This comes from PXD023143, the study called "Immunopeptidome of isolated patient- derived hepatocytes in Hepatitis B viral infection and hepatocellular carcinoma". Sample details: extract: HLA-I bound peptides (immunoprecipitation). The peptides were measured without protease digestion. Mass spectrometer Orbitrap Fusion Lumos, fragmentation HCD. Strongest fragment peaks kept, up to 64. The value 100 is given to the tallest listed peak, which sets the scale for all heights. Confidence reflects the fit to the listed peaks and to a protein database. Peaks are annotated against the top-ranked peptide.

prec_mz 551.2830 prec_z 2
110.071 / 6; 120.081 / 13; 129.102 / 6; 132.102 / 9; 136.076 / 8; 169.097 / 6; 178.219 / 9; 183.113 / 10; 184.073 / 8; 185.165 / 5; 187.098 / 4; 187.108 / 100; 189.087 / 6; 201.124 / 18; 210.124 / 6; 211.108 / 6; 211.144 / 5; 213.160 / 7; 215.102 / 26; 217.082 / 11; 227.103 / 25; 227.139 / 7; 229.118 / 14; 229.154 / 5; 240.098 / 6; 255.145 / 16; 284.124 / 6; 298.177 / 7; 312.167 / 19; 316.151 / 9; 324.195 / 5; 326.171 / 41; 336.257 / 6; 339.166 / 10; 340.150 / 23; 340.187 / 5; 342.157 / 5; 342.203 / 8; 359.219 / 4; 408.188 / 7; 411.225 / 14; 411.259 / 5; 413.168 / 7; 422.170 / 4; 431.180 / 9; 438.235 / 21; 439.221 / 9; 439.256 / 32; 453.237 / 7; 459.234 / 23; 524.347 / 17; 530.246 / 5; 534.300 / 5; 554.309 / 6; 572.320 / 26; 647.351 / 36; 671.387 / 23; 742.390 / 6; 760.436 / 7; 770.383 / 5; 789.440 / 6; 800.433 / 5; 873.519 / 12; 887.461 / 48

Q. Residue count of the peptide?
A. A total of 10 residues.

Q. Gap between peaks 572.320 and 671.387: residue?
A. The residue mass of valine (V) is 99.068, which matches the gap of 99.067.

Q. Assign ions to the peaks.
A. immonium H (110.071), immonium F (120.081), a2 (187.108), b2 (215.102), y2 (255.145), b3-H2O (284.124), y3 (312.167), internal VSE (316.151), internal FGH (342.157), internal EVI (342.203), b4-H2O (413.168), b4 (431.180), y4 (459.234), b5 (530.246), y5 (572.320), y6 (671.387), y7 (800.433), y8 (887.461)

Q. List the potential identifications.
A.
#1 DVSEVIFGHV: 0.99

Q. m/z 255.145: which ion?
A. The peak at m/z 255.145 is the ion y2, which here means the last 2 residues (HV), charge 1+.

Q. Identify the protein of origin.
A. Acetyl-CoA acetyltransferase, cytosolic (ACAT2, Q9BWD1), residues 51 to 60.

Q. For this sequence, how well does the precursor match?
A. Taking 551.2824 as the calculated m/z, the error equals +1.1 ppm.

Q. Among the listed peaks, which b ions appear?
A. b2, b4 and b5.